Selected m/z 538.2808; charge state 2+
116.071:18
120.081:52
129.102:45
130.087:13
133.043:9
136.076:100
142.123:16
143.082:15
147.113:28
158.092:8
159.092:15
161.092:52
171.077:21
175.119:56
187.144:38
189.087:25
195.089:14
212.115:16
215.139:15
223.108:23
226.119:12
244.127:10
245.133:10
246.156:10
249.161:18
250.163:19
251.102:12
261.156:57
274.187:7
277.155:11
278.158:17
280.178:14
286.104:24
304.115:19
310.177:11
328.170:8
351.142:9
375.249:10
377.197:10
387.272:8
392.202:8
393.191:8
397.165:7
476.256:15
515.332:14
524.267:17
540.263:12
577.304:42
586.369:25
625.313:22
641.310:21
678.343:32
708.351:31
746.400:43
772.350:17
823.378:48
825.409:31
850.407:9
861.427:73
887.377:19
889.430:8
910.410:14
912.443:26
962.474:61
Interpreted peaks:
175.119,y1
274.187,y2
387.272,y3
515.332,y4
586.369,y5
746.400,y6
861.427,y7
962.474,y8
215.139,b2
158.092,y1-NH3
187.144,a2
133.043,Imm-C(cam)
Proposed peptides:
- ITDC(+57.02)AQLVR (confidence 99%)
Mods: carbamidomethylation on C4
Monoisotopic mass: 1074.5492 Da
Mass error: -2.0 ppm
Explained intensity: 24%
Bonds covered: 8 of 8
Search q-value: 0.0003
Protein match: Peroxidase (A0A8R2GCZ5)
Position in protein: 1289-1297
Stretches of unproven order: none
Likely also present: TSDMTFM(+15.99)AR, charge 2, m/z 538.23; its peaks: b2 189.087, y2 246.156, b3 304.115, y3 393.191, y4 540.263, y5 641.310, y6 772.350, y7 887.377

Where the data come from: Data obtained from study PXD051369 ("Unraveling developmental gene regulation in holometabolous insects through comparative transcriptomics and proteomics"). Species: Bombyx mori. Recorded for this sample: material: whole animal; time: pupa, day 3 post-pupation; stage: pupa. Protein digestion was performed with trypsin. Note that the data were acquired on Orbitrap Exploris 480 with HCD fragmentation.